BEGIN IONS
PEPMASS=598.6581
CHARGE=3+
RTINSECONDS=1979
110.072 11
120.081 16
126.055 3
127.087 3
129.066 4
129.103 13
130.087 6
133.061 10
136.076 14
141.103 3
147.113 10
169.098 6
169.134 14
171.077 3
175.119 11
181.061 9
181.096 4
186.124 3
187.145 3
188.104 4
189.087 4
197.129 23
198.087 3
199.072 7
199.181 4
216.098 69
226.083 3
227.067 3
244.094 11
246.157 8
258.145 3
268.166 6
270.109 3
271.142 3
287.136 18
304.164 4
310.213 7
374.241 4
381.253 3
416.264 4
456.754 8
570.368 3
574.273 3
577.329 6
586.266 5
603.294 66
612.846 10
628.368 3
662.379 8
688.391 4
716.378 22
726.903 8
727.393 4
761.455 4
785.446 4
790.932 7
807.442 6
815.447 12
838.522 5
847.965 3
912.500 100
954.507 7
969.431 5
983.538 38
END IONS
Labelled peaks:
| m/z | ion |
|---|---|
| 175.119 | y1 +R |
| 416.264 | y4 +ALG |
| 577.329 | y12^2 |
| 612.846 | y13^2 +A |
| 662.379 | y14^2 +V |
| 726.903 | y15^2 +E |
| 790.932 | y17^2 +GA |
| 271.142 | b3 +VNG |
| 716.378 | b16-H2O^2 |
| 186.124 | a2 |
Suggested sequence: VNGAEVAGAGIARPDALGR
ID confidence: 90%
Mods: none | Formula: C75H128N26O25 | Calculated monoisotopic mass: 1792.9544 Da | Precursor mass error: -1.1 ppm | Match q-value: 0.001 | Order not shown by the fragments: V1-N2, G8-D15, A16-G18

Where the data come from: Organism: Triticum aestivum. Experimental condition: material: protoplasts; genotype: transient expression of TaSGT1-GFP; treatment: bait TaSGT1-GFP; time: 16 h after transfection; extract: immunoprecipitation eluate. Digest: trypsin. The spectra were recorded with HCD fragmentation.